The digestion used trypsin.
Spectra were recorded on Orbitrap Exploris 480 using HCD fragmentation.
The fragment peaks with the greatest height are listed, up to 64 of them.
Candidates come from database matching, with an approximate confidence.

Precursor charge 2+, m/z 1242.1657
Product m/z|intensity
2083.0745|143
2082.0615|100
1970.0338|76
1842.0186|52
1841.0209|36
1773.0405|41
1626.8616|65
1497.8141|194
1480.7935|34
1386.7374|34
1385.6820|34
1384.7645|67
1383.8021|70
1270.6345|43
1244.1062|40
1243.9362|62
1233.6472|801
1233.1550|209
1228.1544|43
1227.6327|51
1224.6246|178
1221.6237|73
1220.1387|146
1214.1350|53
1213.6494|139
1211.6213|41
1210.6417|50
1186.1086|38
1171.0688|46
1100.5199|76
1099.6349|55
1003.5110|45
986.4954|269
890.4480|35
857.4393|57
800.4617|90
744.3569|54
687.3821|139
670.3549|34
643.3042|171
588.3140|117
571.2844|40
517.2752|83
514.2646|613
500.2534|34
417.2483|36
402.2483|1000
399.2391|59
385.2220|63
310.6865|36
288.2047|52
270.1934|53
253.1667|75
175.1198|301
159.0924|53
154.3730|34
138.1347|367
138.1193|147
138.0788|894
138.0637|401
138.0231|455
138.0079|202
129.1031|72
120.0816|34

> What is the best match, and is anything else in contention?
- IREDETIENGLNLWIVADNIR, 90%

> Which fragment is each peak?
[(175.1198, "y1"), (288.2047, "y2"), (402.2483, "y3"), (517.2752, "y4"), (588.3140, "y5"), (687.3821, "y6"), (800.4617, "y7"), (1099.6349, "y9"), (1497.8141, "y13"), (1626.8616, "y14"), (1841.0209, "y16"), (1970.0338, "y17"), (270.1934, "b2"), (399.2391, "b3"), (514.2646, "b4"), (643.3042, "b5"), (744.3569, "b6"), (857.4393, "b7"), (986.4954, "b8"), (1100.5199, "b9"), (1270.6345, "b11"), (2082.0615, "b18"), (385.2220, "y3-NH3"), (500.2534, "y4-NH3"), (571.2844, "y5-NH3"), (670.3549, "y6-NH3"), (1480.7935, "y13-NH3"), (253.1667, "b2-NH3"), (890.4480, "b15-NH3++"), (1233.1550, "prec-H2O++"), (1233.6472, "prec-NH3++"), (159.0924, "imm W"), (1842.0186, "y16 M+1"), (2083.0745, "b18 M+1")]